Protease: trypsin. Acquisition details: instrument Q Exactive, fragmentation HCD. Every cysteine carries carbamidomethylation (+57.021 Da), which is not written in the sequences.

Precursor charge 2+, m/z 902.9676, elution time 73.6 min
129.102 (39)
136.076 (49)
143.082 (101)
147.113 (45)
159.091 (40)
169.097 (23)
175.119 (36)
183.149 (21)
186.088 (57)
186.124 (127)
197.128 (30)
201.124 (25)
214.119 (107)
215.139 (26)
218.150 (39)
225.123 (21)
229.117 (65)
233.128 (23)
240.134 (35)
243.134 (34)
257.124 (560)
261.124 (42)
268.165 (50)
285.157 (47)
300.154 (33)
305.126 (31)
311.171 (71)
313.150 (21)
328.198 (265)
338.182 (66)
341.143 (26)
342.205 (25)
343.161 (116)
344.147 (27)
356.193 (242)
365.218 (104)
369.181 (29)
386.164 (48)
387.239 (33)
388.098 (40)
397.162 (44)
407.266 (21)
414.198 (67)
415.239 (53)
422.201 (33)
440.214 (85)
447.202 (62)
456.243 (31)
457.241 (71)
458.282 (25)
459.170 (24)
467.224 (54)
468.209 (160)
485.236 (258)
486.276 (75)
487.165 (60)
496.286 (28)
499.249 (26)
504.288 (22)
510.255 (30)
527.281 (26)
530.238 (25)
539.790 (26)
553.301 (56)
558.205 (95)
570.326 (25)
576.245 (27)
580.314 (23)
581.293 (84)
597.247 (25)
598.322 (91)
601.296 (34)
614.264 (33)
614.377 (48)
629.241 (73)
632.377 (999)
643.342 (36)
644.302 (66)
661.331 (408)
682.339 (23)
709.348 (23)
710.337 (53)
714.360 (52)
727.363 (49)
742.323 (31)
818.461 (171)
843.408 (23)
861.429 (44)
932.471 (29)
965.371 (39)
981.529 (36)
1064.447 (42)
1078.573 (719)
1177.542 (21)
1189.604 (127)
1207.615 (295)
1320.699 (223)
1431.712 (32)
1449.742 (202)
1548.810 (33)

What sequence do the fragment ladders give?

The precursor is at m/z 902.9676, its charge is 2+, and its neutral mass is 1803.921 Da.

y series | from C-terminus | start H2O + H+ (19.018):
y1 147.113: +128.095 = K
y2 218.150: +71.037 = A
y3 365.218: +147.068 = F
y(n) 632.377: +267.159 = an unresolved gap
y(n) 818.461: +186.084 = W
y(n) 981.529: +163.068 = Y
y(n) 1078.573: +97.044 = P
y(n) 1207.615: +129.042 = E
y(n) 1320.699: +113.084 = L/I
y(n) 1449.742: +129.043 = E
y(n) 1548.810: +99.068 = V
The gap from the last y ion to the whole peptide (MH+) is 256.12, which corresponds to a gap consistent with Q + Q

For the b series, read from the N-terminus and start from a proton (1.007):
b2 143.082: +142.075 = a gap consistent with A + A
b3 257.124: +114.042 = N
b4 356.193: +99.069 = V
b5 485.236: +129.043 = E
b6 598.322: +113.086 = L/I
b7 727.363: +129.041 = E

Together the steps give (142.075 Da)NVELEPYW(267.159 Da)FAK, with each open stretch written as its mass. L = Leu or Ile.

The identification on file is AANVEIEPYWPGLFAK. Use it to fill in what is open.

AA weighs 142.074, for the gap of 142.075.
PGL weighs 267.158, for the gap of 267.159.
Total: 1803.920 Da calculated, 1803.921 Da from the precursor.

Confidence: 0.99
Peak annotations:
| m/z | ion |
|---|---|
| 129.10 | y1-18 |
| 136.08 | Imm-Y |
| 143.08 | b2 |
| 147.11 | y1 |
| 159.09 | Imm-W |
| 186.09 | int(AN) |
| 186.12 | int(NV-28) |
| 201.12 | y2-17 |
| 214.12 | int(NV) |
| 215.14 | int(EI-28) |
| 218.15 | y2 |
| 225.12 | int(EI-18) |
| 229.12 | int(VE) |
| 233.13 | int(PY-28) |
| 243.13 | int(EI) |
| 257.12 | b3 |
| 261.12 | int(PY) |
| 268.17 | int(PGL) |
| 285.16 | int(ANV) |
| 328.20 | a4 |
| 338.18 | b4-18 |
| 342.21 | int(VEI) |
| 343.16 | int(NVE) |
| 356.19 | b4 |
| 365.22 | y3 |
| 414.20 | int(ANVE) |
| 447.20 | int(PYW) |
| 456.24 | int(NVEI) |
| 457.24 | a5 |
| 467.22 | b5-18 |
| 468.21 | b5-17 |
| 485.24 | b5 |
| 539.79 | y9^2 |
| 570.33 | a6 |
| 576.25 | int(EPYW) |
| 580.31 | b6-18 |
| 581.29 | b6-17 |
| 598.32 | b6 |
| 632.38 | y6 |
| 709.35 | b7-18 |
| 710.34 | b7-17 |
| 714.36 | int(PYWPGL) |
| 727.36 | b7 |
| 818.46 | y7 |
| 981.53 | y8 |
| 1078.57 | y9 |
| 1189.60 | y10-18 |
| 1207.62 | y10 |
| 1320.70 | y11 |
| 1449.74 | y12 |
| 1548.81 | y13 |